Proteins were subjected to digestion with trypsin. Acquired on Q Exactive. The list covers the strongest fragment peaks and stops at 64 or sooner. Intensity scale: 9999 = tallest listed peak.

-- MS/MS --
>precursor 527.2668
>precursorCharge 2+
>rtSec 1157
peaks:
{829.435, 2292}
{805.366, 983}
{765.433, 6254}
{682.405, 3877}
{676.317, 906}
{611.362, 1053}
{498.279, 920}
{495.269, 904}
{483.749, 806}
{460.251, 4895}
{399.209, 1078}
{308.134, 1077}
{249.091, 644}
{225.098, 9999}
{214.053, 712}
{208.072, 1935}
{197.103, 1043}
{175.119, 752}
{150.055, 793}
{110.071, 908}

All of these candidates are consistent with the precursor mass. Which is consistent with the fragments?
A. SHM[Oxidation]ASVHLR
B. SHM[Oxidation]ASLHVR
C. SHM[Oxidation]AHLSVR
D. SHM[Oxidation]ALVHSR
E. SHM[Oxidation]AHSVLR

D
Looking at matched b and y ions, we get 6 for A, 6 for B, 6 for C, 8 for D and 6 for E.

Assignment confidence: 0.99
Peak labels: 225.098 b2, 765.433 y7-CH4SO, 682.405 y6, 829.435 y7, 399.209 y3, 308.134 b3-CH4SO, 611.362 y5, 197.103 a2, 498.279 y4, 110.071 imm. H, 495.269 prec-CH4SO²⁺, 483.749 y8²⁺, 175.119 y1